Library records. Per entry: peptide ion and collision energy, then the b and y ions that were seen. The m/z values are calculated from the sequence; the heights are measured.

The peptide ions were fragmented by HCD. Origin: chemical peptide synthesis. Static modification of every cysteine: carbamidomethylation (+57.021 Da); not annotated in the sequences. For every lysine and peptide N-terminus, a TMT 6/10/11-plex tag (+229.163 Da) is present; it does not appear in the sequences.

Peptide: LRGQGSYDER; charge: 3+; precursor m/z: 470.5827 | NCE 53
(304.162 100) "y2" / (175.119 84) "y1" / (343.254 22) "b1" /
(556.377 18) "b3" / (419.188 7) "y3" / (250.181 6) "b2^2" /
(414.748 5) "b6^2" / (371.232 4) "b5^2" / (278.692 3) "b3^2" /
(342.721 2) "b4^2" / (582.252 2) "y4" / (669.284 2) "y5" /
(726.305 2) "y6" / (741.457 2) "b5" / (911.385 2) "y8"

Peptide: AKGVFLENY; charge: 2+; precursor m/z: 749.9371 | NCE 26
(602.379 100) "b7^2" / (659.400 86) "b8^2" / (537.857 38) "b6^2" /
(481.315 30) "b5^2" / (407.781 15) "b4^2" / (1203.750 14) "b7" /
(814.555 12) "b4" / (1074.708 12) "b6" / (961.624 11) "b5" /
(296.124 9) "y2" / (658.465 5) "b2" / (182.081 4) "y1" /
(301.207 4) "b1" / (425.167 3) "y3" / (715.487 3) "b3" /
(1198.667 3) "y8" / (685.319 2) "y5" / (1317.793 2) "b8"

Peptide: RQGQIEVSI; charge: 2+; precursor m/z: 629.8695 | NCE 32
(471.272 100) "b6^2" / (520.806 53) "b7^2" / (564.322 48) "b8^2" /
(219.134 22) "y2" / (941.537 11) "b6" / (406.751 6) "b5^2" /
(132.102 5) "y1" / (350.209 5) "b4^2" / (1040.605 5) "b7" /
(386.271 3) "b1" / (812.494 3) "b5" / (318.202 2) "y3" /
(699.410 2) "b4" / (514.330 1) "b2" / (571.351 1) "b3" /
(1127.637 1) "b8"